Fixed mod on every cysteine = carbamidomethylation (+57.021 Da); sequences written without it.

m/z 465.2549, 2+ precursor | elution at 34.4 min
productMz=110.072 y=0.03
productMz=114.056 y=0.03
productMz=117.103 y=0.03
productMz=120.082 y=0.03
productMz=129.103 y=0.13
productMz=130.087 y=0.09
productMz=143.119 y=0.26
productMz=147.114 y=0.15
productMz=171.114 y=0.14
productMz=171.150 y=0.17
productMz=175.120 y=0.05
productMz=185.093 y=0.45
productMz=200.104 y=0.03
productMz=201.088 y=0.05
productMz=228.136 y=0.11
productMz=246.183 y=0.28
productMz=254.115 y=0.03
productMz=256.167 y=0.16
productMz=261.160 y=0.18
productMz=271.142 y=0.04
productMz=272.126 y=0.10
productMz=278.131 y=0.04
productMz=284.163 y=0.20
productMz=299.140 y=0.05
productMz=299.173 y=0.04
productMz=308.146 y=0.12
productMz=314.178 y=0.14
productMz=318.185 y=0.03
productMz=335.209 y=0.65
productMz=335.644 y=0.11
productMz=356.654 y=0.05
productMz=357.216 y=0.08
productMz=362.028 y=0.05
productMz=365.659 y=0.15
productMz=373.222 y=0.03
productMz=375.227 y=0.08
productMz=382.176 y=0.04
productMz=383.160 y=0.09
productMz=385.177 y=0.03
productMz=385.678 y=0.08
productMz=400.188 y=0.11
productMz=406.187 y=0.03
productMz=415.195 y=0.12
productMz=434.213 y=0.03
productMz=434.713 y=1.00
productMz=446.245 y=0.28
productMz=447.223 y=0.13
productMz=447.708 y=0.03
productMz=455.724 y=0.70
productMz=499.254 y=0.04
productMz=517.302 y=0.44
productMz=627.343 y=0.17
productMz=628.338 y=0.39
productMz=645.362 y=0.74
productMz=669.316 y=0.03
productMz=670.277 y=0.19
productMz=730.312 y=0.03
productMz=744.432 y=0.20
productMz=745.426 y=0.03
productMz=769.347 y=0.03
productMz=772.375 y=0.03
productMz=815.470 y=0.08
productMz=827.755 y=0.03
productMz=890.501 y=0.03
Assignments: 147.114 -> y1 | 246.183 -> y2 | 375.227 -> y3 | 517.302 -> y5 | 645.362 -> y6 | 744.432 -> y7 | 815.470 -> y8 | 129.103 -> y1-H2O | 130.087 -> y1-NH3 | 357.216 -> y3-H2O | 628.338 -> y6-NH3 | 314.178 -> y6-H2O^2+ | 254.115 -> AAE-H2O internal | 271.142 -> QAA internal | 272.126 -> AAE internal | 299.173 -> AVQ internal | 400.188 -> QAAE internal
Rank 1: (+43.01)-AAVQAAEVK [fairly confident]
Modifications: carbamylation on the N-terminus; Formula: C39H68N12O14; Monoisotopic mass: 928.4978 Da

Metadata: Sample origin: Homo sapiens. Digested with trypsin. Fragmentation type: HCD.